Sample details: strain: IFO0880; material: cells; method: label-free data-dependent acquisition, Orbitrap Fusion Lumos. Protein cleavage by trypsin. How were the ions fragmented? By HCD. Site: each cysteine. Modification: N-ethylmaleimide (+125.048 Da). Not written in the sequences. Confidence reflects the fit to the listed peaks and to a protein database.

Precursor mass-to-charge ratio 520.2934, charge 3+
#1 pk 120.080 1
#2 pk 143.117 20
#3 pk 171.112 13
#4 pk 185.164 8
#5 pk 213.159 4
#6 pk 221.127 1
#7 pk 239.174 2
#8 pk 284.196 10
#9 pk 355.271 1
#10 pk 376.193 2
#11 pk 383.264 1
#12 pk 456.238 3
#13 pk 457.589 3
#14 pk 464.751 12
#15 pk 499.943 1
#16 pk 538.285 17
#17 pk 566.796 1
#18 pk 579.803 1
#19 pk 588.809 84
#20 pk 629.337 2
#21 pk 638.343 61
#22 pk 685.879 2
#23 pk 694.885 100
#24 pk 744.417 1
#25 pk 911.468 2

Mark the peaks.
376.193 y4 | 464.751 y9++ | 538.285 y10++ | 588.809 y11++ | 638.343 y12++ | 694.885 y13++ | 744.417 y14++ | 171.112 b2 | 284.196 b3 | 383.264 b4 | 911.468 y9-NH3 | 456.238 y9-NH3++ | 579.803 y11-H2O++ | 629.337 y12-H2O++ | 685.879 y13-H2O++ | 143.117 a2 | 355.271 a4 | 185.164 int(VL-CO) | 213.159 int(VL) | 120.080 F immonium

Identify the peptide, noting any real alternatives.
AVLVTFPIRGEGGSR
Chance of being right: 0.99

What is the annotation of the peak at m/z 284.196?
The ion observed at m/z 284.196 is b3. It represents the first 3 residues (AVL), charge 1+.